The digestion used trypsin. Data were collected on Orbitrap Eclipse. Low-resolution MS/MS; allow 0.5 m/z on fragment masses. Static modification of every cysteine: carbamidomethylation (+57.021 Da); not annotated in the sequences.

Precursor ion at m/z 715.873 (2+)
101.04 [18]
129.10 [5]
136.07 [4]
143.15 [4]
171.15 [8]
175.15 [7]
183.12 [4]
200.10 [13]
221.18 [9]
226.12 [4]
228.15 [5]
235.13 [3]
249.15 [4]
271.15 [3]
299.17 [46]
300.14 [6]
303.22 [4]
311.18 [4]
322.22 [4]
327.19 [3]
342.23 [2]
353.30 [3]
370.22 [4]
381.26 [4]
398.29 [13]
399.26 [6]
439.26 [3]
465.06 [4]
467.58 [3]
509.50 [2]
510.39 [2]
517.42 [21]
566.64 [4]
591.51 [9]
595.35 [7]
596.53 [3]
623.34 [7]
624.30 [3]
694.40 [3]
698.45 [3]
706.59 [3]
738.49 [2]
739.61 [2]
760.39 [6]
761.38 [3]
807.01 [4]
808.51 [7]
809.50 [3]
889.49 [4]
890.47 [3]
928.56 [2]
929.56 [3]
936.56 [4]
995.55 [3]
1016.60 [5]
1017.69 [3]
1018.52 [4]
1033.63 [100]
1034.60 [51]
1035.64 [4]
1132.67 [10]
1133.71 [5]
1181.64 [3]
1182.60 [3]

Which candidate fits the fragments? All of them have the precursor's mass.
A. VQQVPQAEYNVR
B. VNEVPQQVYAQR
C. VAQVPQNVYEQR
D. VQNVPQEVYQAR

Answer: C

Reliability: 0.99
Assigned peaks: 136.07 immonium Y; 143.15 a(2); 171.15 b(2); 175.15 y(1); 271.15 a(3); 299.17 b(3); 303.22 y(2); 370.22 a(4); 381.26 b(4)-NH3; 398.29 b(4); 517.42 y(8)++; 595.35 y(4); 596.53 y(4) M+1; 623.34 b(6); 624.30 b(6) M+1; 694.40 y(5); 936.56 y(7); 1016.60 y(8)-NH3; 1017.69 y(8)-NH3 M+1; 1033.63 y(8); 1034.60 y(8) M+1; 1132.67 y(9); 1133.71 y(9) M+1